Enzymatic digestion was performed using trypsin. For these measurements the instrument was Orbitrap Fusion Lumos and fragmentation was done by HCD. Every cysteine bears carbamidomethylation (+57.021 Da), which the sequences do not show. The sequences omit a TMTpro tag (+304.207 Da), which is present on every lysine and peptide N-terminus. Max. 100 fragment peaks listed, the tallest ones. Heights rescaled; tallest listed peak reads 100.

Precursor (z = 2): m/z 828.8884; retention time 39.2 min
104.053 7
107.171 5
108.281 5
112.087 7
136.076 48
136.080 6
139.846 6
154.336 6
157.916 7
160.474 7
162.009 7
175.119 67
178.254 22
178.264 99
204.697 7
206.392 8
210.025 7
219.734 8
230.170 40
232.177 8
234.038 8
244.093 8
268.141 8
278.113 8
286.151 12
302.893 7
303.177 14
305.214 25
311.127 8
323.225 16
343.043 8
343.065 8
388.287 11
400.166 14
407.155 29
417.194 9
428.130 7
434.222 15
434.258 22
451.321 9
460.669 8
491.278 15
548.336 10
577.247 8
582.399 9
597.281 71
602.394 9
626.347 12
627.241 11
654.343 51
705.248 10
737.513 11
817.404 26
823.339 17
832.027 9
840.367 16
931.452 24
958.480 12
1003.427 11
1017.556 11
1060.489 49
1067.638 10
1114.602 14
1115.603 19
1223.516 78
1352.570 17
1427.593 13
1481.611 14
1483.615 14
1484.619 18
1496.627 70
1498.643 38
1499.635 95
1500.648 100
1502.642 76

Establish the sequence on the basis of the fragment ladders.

Neutral precursor mass: 1655.762 Da, from m/z 828.8884 at charge 2+.

In the y series, reading runs from the C-terminus and begins at water plus a proton (19.018):
y1 175.119: +156.101 = R
y2 303.177: +128.058 = Q
y3 434.222: +131.045 = M
y4 597.281: +163.059 = Y
y6 840.367: +243.086 = a gap that may be D + Q, or E + N, or G + W (this step gives no order)
y7 1003.427: +163.060 = Y
y9 1223.516: +220.089 = a gap that may be G + Y (this step gives no order)
From the last y ion up to MH+: 433.25 = E with the terminal +304.21

In the b series, reading runs from the N-terminus and begins at a proton (1.007):
b1 434.258: +433.251 = E with the terminal +304.21
b2 491.278: +57.020 = G
b3 654.343: +163.065 = Y
b4 817.404: +163.061 = Y
b5 931.452: +114.048 = N
b6 1060.489: +129.037 = E

The match is EGYYNEYMQR (calculated mass 1655.757 Da).

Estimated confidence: confident, 99%
Peak identities:
imm M	104.053
imm R-NH3	112.087
imm Y	136.076
y1	175.119
y2-NH3	286.151
y2	303.177
cleaved tag	305.214
internal YNE	407.155
y3-NH3	417.194
y3	434.222
b1	434.258
b2	491.278
y4	597.281
a3	626.347
b3	654.343
b4	817.404
y6-NH3	823.339
y6	840.367
b5	931.452
y7	1003.427
b6	1060.489
y9	1223.516